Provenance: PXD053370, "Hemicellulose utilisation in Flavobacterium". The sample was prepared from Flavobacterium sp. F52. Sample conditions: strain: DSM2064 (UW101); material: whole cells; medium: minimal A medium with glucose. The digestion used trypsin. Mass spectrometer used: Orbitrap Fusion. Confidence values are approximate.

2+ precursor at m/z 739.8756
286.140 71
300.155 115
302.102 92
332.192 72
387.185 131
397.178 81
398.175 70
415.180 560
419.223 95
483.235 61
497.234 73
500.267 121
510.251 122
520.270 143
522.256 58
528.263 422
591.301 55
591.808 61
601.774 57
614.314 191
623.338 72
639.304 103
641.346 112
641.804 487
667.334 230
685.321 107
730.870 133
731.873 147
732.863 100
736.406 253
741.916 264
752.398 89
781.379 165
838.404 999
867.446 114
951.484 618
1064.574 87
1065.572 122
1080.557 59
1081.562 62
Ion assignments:
| m/z | ion |
|---|---|
| 838.404 | y8 |
| 951.484 | y9 |
| 415.180 | b4 |
| 528.263 | b5 |
| 667.334 | y6 |
| 781.379 | y7 |
| 520.270 | y5 |
| 730.870 | p-H2O++ |
| 387.185 | a4 |
| 510.251 | b5-H2O |
| 500.267 | a5 |
| 300.155 | int(GEL) |
| 641.346 | b6 |
| 419.223 | y4 |
| 1064.574 | y10 |
| 332.192 | y3 |
| 623.338 | b6-H2O |
| 286.140 | b3 |
Candidates, best first: {"LDGELIGNFTSQGK": "almost certain, 99%"}
Modifications: none
Elemental formula: C64H103N17O23
Calculated mass: 1477.7413 Da
Intensity explained: 61%
Order not fixed by the main ion series: L1-G3, Q12-K14